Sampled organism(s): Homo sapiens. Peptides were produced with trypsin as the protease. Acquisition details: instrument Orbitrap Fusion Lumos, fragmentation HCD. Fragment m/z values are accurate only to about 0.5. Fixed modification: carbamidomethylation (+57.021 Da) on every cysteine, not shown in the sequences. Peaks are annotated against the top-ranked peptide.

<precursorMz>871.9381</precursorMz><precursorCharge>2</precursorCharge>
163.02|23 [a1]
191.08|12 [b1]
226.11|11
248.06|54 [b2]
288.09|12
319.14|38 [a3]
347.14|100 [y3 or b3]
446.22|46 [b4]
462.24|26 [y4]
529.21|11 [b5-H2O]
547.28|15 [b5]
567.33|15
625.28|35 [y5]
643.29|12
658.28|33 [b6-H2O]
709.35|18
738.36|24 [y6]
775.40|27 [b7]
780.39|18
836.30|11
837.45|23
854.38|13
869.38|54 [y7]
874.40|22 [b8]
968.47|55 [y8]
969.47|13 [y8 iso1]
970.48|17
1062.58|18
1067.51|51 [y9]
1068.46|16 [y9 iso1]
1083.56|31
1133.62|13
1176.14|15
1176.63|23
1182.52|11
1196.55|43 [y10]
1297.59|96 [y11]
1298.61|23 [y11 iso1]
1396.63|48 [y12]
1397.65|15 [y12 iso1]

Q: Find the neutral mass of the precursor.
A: In daltons, 1741.862, from (m/z − 1.00728) × 2.

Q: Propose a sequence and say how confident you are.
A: [+43.0058]-FGVVTEVVMIYDAEK (0.85) or something else (0.15)

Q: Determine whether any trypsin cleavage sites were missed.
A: None were missed.

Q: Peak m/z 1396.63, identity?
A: Ion y12 is the peak at m/z 1396.63: the last 12 residues (VTEVVMIYDAEK), charge 1+.

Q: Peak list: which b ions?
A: b1, b2, b4, b5, b7 and b8.

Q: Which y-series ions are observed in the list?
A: y4, y5, y6, y7, y8, y9, y10, y11 and y12.